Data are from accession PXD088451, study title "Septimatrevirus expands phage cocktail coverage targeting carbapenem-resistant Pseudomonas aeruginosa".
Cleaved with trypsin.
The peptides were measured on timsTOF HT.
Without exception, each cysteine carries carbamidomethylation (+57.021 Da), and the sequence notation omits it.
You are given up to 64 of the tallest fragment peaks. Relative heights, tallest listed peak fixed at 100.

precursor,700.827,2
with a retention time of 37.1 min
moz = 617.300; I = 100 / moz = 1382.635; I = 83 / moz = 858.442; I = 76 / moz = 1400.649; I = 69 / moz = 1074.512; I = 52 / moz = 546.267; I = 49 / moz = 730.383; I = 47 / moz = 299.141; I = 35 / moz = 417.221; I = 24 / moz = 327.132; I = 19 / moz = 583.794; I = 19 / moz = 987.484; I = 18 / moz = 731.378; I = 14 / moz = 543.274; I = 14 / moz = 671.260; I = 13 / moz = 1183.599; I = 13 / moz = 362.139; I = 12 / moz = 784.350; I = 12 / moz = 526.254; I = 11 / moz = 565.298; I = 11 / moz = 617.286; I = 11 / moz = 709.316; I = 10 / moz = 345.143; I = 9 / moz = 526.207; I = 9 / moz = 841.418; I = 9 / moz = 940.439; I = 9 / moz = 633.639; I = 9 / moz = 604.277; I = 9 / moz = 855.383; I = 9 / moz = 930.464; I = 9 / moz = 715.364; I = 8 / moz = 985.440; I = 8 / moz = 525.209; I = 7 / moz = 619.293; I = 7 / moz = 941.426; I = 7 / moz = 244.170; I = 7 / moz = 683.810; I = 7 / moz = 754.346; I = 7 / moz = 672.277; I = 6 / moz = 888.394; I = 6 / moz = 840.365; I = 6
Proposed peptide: YYSEQLAEQNR (99%)
Modified residues: none
Chemical formula: C60H89N17O22
Explained intensity: 63%
Neutral mass: 1399.639 Da
What each peak is:
299.141 a2
327.132 b2
417.221 y3
546.267 y4
617.300 y5
619.293 y10 2+
671.260 b5
730.383 y6
784.350 b6
841.418 y7-NH3
855.383 b7
858.442 y7
987.484 y8
1074.512 y9
1400.649 parent